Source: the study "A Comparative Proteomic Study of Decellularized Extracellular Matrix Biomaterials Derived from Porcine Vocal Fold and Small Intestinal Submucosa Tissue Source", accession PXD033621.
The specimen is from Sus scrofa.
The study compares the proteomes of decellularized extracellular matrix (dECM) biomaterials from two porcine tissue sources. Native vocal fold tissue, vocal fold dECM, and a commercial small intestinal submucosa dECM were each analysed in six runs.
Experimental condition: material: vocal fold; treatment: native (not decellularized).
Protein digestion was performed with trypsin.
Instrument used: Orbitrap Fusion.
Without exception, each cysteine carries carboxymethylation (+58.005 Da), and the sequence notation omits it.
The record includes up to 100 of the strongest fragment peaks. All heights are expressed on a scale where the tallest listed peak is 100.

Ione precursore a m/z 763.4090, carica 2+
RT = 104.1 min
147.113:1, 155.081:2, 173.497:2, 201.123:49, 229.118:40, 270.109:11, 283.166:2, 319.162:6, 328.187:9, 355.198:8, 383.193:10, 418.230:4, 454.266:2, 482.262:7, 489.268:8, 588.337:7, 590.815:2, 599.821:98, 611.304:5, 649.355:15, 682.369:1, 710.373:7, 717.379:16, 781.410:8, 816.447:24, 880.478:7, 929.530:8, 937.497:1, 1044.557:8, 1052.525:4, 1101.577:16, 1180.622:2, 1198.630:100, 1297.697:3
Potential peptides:
- DIVPGDIVEVAVGDK (very strong, 99%)
PTMs: none | Calculated monoisotopic mass: 1524.8035 Da | Error: -0.1 ppm | Bond coverage: 12 of 14 | Neutral mass: 1524.803 Da | Order not shown by the fragments: D1-I2, G13-D14
Ion assignments: y12 = 1198.630, y12^2 = 599.821, a2 = 201.123, b2 = 229.118, y8 = 816.447, y11 = 1101.577, y7 = 717.379, y13^2 = 649.355, int. PGD = 270.109, int. PGDI = 383.193, b3 = 328.187, y10 = 1044.557, y5 = 489.268, y9 = 929.530, b5 = 482.262, y6 = 588.337, b7 = 710.373, y3 = 319.162, int. PGDIVE = 611.304, y4 = 418.230, y13 = 1297.697, y12-H2O^2 = 590.815, int. PG = 155.081, a5 = 454.266, y12-H2O = 1180.622, y1 = 147.113